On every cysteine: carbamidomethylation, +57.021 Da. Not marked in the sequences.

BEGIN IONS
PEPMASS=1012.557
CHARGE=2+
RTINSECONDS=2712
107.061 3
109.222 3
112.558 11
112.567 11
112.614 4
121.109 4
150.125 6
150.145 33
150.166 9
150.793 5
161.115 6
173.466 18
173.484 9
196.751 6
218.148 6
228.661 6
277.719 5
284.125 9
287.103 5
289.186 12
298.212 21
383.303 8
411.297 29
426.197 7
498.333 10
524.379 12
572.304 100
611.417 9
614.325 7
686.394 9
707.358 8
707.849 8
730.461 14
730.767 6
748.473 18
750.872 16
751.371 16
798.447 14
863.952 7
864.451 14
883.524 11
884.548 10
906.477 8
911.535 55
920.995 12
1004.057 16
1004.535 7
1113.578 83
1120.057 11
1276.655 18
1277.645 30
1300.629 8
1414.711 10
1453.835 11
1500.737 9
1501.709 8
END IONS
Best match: LAILISHYPETTLPGEAAK [almost certain]
Modifications: none | Molecular formula: C93H150N22O28 | Calculated mass: 2023.0990 Da | Matched intensity: 60% | From protein: Profilin (cdc3, B6K8A4)
Matched peaks:
y_2	218.148
y_3	289.186
y_6	572.304
y_11	1113.578
y_12	1276.655
y_13++	707.358
y_14	1500.737
y_14++	750.872
y_16++	863.952
b_3	298.212
b_4	411.297
b_5	524.379
b_6	611.417
b_7	748.473
b_8	911.535
b_7-H2O	730.461
a_4	383.303
precursor-NH3++	1004.057
internal PGE	284.125
internal PGEAA	426.197
y_14++ isotope	751.371
y_16++ isotope	864.451

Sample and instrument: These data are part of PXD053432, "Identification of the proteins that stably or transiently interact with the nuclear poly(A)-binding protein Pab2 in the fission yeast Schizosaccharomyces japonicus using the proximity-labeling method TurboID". The sample was sourced from Schizosaccharomyces japonicus. Cells lysed in RIPA buffer; biotinylated proteins captured on streptavidin beads, trypsin-digested, desalted on SOLAµ plates; label-free nanoLC-MS/MS (Easy-nLC 1200, 60-min C18 gradient) on Orbitrap Fusion; MaxQuant search. The proteins underwent trypsin digestion. Acquisition details: instrument Orbitrap Fusion, fragmentation HCD.